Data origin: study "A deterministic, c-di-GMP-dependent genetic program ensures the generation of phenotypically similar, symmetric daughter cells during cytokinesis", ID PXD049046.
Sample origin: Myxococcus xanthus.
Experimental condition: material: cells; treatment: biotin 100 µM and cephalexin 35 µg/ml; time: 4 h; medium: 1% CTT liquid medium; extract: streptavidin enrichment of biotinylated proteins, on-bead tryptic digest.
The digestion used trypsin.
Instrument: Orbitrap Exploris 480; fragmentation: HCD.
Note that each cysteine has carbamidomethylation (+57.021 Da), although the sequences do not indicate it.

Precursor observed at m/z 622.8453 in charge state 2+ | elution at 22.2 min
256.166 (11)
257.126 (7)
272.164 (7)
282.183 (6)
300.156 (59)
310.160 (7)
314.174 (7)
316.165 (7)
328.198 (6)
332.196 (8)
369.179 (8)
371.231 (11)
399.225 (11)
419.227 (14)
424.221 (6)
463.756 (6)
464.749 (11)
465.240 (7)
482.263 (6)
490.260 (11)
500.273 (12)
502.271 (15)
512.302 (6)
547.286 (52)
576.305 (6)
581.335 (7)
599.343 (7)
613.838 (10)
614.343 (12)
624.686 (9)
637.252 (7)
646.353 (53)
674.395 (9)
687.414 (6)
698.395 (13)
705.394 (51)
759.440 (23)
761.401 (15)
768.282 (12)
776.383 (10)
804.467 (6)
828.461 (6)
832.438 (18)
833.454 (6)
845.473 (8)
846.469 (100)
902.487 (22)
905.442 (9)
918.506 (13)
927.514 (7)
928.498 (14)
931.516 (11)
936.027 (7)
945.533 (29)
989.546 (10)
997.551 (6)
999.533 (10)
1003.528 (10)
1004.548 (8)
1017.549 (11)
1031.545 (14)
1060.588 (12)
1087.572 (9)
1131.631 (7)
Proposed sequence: GELVSLVGASGAGK
Confidence: high
Other contenders: none in contention
PTMs: none
Chemical formula: C53H93N15O19
Precursor mass error: -0.9 ppm
Bonds covered: 8 of 13
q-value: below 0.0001
Source protein: Lipoprotein-releasing system ATP-binding protein LolD (lolD, Q1D382)
Residues: 33-46
Stretches of unproven order: G1-L3, G11-K14
Peak identities:
256.166 (11) (?)
257.126 (7) (?)
272.164 (7) (a3)
282.183 (6) (?)
300.156 (59) (b3)
310.160 (7) (?)
314.174 (7) (?)
316.165 (7) (?)
328.198 (6) (?)
332.196 (8) (y4)
369.179 (8) (?)
371.231 (11) (a4)
399.225 (11) (b4)
419.227 (14) (y5)
424.221 (6) (?)
463.756 (6) (?)
464.749 (11) (?)
465.240 (7) (?)
482.263 (6) (?)
490.260 (11) (y6)
500.273 (12) (?)
502.271 (15) (?)
512.302 (6) (?)
547.286 (52) (y7)
576.305 (6) (?)
581.335 (7) (b6-H2O)
599.343 (7) (b6)
613.838 (10) (prec-H2O²⁺)
614.343 (12) (prec-NH3²⁺)
624.686 (9) (?)
637.252 (7) (?)
646.353 (53) (y8)
674.395 (9) (?)
687.414 (6) (?)
698.395 (13) (?)
705.394 (51) (?)
759.440 (23) (y9)
761.401 (15) (?)
768.282 (12) (?)
776.383 (10) (?)
804.467 (6) (?)
828.461 (6) (y10-H2O)
832.438 (18) (?)
833.454 (6) (?)
845.473 (8) (?)
846.469 (100) (y10)
902.487 (22) (?)
905.442 (9) (?)
918.506 (13) (?)
927.514 (7) (?)
928.498 (14) (?)
931.516 (11) (?)
936.027 (7) (?)
945.533 (29) (y11)
989.546 (10) (?)
997.551 (6) (?)
999.533 (10) (?)
1003.528 (10) (?)
1004.548 (8) (?)
1017.549 (11) (?)
1031.545 (14) (?)
1060.588 (12) (?)
1087.572 (9) (?)
1131.631 (7) (?)
Probably mixed in: IAAANVPAFVSGK/2 at m/z 622.85, with b3 256.17, y7 705.39, y8 804.47, y9 918.51, y10 989.55, y11 1060.59